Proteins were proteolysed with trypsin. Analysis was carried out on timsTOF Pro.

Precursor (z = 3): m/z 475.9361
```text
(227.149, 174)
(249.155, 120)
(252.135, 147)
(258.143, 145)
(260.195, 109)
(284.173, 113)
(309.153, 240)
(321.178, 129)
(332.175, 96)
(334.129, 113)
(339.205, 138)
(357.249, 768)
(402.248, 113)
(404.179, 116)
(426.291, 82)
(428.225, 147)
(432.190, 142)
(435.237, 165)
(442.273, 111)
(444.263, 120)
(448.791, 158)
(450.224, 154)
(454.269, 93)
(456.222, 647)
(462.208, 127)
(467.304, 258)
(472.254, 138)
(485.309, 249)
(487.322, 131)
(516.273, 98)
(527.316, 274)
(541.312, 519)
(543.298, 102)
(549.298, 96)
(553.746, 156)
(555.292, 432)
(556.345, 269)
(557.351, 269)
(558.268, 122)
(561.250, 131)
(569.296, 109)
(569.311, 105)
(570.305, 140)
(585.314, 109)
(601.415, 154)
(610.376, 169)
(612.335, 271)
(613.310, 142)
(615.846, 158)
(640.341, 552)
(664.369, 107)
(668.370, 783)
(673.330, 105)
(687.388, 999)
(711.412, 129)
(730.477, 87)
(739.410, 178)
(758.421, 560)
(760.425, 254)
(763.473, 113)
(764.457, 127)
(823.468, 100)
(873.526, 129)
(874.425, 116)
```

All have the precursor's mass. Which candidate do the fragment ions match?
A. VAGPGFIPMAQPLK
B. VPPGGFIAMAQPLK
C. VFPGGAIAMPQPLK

Candidate B: VPPGGFIAMAQPLK.

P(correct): 99%
Matched peaks: 687.388 = y6, 668.370 = b7, 357.249 = y3, 456.222 = int PPGGF, 758.421 = y7, 555.292 = b6, 556.345 = y5, 485.309 = y4, 309.153 = int PPGG, 739.410 = b8, 252.135 = int PPG, 339.205 = int QPL, 472.254 = int PGGFI, 260.195 = y2, 569.311 = int PPGGFI